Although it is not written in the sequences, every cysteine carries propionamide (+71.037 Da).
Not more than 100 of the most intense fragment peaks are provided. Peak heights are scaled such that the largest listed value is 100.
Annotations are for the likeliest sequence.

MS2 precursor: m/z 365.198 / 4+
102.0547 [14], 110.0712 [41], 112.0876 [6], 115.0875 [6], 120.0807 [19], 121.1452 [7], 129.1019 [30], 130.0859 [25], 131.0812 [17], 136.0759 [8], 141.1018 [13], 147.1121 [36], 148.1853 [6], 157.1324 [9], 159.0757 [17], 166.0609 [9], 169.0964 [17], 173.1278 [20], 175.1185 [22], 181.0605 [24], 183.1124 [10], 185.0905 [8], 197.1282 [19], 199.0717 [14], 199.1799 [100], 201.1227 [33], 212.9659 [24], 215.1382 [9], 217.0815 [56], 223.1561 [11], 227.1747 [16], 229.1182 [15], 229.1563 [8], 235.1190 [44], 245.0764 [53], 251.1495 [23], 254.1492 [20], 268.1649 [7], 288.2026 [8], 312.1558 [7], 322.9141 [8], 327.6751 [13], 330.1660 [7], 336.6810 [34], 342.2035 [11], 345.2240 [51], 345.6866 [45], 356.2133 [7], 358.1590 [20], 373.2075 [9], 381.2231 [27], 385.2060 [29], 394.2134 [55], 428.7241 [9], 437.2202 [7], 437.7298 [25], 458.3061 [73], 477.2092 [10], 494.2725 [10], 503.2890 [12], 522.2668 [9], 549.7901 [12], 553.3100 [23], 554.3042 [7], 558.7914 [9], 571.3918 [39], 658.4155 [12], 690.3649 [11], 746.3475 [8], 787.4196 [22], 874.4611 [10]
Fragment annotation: a2 = 199.1799 | y7(2+) = 394.2134 | y6(2+) = 345.6866 | imm H = 110.0712 | y1 = 147.1121 | y6-18(2+) = 336.6810 | y1-18 = 129.1019 | y7-18(2+) = 385.2060 | y3 = 381.2231 | y8(2+) = 437.7298 | y1-17 = 130.0859 | y5 = 553.3100 | y7 = 787.4196 | internal-LDE = 358.1590 | b2 = 227.1747 | imm E = 102.0547 | y10-18(2+) = 549.7901 | y6 = 690.3649 | b3 = 342.2035 | y9(2+) = 494.2725 | y8 = 874.4611 | y10(2+) = 558.7914 | y8-18(2+) = 428.7241 | internal-ELS = 330.1660 | internal-ELS-18 = 312.1558
Possible sequences:
  LLDELSPHTAPHK	0.99
Modifications: none
Formula: C65H104N18O20
Calculated monoisotopic mass: 1456.7674 Da
Neutral mass: 1456.763 Da

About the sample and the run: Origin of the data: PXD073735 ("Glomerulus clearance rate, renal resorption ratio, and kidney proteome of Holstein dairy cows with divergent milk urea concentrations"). Source species: Bos taurus. Experimental condition: strain: German Holstein; material: kidney cortex and medulla; medium: total mixed ration, 15% crude protein. Protease for the digest: trypsin. For these measurements the instrument was Q Exactive HF.